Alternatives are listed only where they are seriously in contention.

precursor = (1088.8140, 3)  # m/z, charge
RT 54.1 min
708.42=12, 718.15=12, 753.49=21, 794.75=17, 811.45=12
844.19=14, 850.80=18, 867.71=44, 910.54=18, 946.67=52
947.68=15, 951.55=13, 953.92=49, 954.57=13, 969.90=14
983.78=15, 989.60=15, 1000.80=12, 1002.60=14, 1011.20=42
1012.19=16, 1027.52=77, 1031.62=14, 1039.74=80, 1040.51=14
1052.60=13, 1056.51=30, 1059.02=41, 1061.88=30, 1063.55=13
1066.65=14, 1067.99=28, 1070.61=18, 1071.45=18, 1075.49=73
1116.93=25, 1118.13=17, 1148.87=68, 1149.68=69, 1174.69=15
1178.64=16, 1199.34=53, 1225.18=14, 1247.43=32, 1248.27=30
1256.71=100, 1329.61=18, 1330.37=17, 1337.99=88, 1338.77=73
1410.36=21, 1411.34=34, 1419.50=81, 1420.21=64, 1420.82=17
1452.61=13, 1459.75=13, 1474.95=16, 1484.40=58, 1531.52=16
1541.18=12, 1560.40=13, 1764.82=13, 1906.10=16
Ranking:
#1 IALEYYNTM[+15.9949]AGDGDLELDSEHAYSQN[+0.9840]AEK - tentative, 45%
#2 IALEYYNTM[+15.9949]AGDGDLELDSEHAYSQ[+0.9840]NAEK - speculative, 15%
Localization is not certain.
Neutral mass: 3263.420 Da
Ion assignments, taking the likeliest candidate:
  753.49 b6+
  811.45 y14++
  867.71 y15++ or b7+
  953.92 y17++
  1000.80 b18++
  1002.60 y18-H2O++
  1011.20 y18++
  1027.52 y27+++
  1039.74 y19++
  1066.65 y20-H2O++
  1075.49 y20++
  1148.87 y21++
  1199.34 y22++
  1256.71 y23++
  1337.99 y24++ or b24++
  1419.50 y25++
  1459.75 b26++
  1484.40 y26++

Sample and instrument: Conditions of this sample: run type: fraction series; organism: Methanosaeta and Candidatus Velamenicoccus archaeovorus (enrichment culture); material: cells; medium: methanogenic medium with limonene as carbon source; fraction: gel slice 02. Enzyme used for proteolysis: trypsin. Recorded with CID fragmentation (instrument: LTQ Orbitrap Velos). Fragments were measured at unit resolution, so match them within 0.5 m/z.